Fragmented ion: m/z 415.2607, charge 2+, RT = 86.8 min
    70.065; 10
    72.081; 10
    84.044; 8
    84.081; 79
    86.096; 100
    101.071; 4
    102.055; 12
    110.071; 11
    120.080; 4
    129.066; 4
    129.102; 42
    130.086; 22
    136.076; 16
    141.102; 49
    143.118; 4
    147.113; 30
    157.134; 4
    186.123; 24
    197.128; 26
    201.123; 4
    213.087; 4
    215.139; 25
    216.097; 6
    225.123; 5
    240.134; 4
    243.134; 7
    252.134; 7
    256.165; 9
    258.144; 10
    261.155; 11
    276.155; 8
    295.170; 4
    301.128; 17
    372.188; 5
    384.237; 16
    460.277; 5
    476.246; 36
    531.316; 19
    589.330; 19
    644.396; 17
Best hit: [Carbamidomethyl]-KIAALEK - 0.75; or K[Carbamidomethyl]IAALEK - 0.15
Same sequence; the site is what is uncertain.
Measured neutral mass: 828.507 Da
Ions assigned for the leading candidate:
  84.044 E-H2O immonium
  84.081 K-NH3 immonium
  86.096 L/I immonium
  102.055 E immonium
  129.102 y1-H2O+
  130.086 y1-NH3+
  147.113 y1+
  186.123 b1+
  256.165 internal-IAA
  258.144 y2-H2O+
  276.155 y2+
  460.277 y4+
  531.316 y5+
  644.396 y6+

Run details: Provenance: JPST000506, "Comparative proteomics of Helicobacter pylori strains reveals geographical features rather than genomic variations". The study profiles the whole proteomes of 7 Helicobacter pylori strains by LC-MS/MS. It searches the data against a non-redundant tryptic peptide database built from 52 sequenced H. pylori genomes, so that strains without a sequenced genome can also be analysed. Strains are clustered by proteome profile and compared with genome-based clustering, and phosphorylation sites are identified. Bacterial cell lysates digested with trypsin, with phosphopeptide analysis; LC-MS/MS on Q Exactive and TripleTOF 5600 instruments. Conditions of this sample: organism: Helicobacter pylori. The digest was prepared with trypsin.